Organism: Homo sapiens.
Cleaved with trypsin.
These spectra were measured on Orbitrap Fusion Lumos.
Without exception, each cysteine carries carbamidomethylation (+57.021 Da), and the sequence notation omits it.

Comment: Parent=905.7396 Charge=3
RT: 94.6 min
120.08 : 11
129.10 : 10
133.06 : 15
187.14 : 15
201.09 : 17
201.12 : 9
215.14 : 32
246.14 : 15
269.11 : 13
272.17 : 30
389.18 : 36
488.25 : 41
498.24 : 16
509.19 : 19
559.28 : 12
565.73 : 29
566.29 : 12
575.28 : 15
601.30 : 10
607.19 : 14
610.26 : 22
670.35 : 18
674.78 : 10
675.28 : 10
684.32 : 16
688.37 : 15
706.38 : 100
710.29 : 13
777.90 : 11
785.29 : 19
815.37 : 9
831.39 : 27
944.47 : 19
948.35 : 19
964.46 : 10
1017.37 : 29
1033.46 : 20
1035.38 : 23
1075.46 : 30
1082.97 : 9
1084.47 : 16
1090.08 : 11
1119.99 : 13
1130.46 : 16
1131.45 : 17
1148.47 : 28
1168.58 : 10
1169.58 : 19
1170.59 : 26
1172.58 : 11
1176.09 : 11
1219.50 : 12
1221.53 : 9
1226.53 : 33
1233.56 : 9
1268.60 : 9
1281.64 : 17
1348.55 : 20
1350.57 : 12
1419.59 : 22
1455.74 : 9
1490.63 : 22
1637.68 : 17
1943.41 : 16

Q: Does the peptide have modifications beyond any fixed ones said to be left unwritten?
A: No reportable modification.

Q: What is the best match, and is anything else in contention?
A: HMNADTDYSIAEAAFNKGETAMTIN
Assignment confidence: 99%

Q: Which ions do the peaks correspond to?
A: Imm-F 120.08; y1 133.06; int TI-CO 187.14; int AE 201.09; int SI 201.12; int TI 215.14; y2 246.14; b2 269.11; b9-H2O^2 509.19; b10-H2O^2 565.73; b11^2 610.26; b12^2 674.78; b12^2 13C 675.28; b13^2 710.29; b7 785.29; b8 948.35; b9-H2O 1017.37; b19^2 1033.46; b9 1035.38; b20-NH3^2 1075.46; b10-H2O 1130.46; b10-NH3 1131.45; b10 1148.47; b11 1219.50; b23-H2O^2 1226.53; b12 1348.55; b13 1419.59; b14 1490.63; b15 1637.68